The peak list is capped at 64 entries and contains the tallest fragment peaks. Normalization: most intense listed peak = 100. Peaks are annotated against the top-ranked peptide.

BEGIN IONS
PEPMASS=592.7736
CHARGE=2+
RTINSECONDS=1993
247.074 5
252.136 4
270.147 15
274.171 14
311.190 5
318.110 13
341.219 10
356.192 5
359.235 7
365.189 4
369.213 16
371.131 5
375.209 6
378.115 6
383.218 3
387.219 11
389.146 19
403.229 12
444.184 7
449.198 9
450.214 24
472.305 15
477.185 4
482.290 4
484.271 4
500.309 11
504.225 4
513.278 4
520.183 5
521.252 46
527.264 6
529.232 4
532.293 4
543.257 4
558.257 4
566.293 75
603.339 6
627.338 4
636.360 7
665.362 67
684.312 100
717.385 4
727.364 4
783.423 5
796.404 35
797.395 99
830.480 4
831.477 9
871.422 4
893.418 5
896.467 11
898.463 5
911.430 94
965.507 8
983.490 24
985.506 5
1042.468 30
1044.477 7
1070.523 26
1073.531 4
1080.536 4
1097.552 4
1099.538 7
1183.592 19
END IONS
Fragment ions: {"y3 +EVR": 403.229, "y4 +Y": 566.293, "y5 +V": 665.362, "y6 +M": 796.404, "y7 +D": 911.430, "y8 +M": 1042.468, "b4": 389.146, "b5 +M": 520.183, "y7-H2O": 893.418, "int(AMD)": 318.110, "int(MDM)": 378.115, "int(MDMV)": 477.185}
Suggested sequence: AAMDMVYEVR (high)
Modifications: none
Chemical formula: C50H81N13O16S2
Bonds covered: 6 of 9
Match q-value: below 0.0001
Protein: Putative K(+)-stimulated pyrophosphate-energized sodium pump (hppA, A0A1J7BW32)
Organism: Flavobacterium johnsoniae
Measured neutral mass: 1183.533 Da
Looks chimeric with: LSSVLYASMGR (2+, m/z 592.31): y4 450.214, b5 500.309, y5 521.252, y6 684.312, y7 797.395, y8 896.467, y10 1070.523

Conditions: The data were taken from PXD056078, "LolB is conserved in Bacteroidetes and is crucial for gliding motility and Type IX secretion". The sample originates from Flavobacterium johnsoniae. For digestion, trypsin was used. Spectrometer: timsTOF Pro.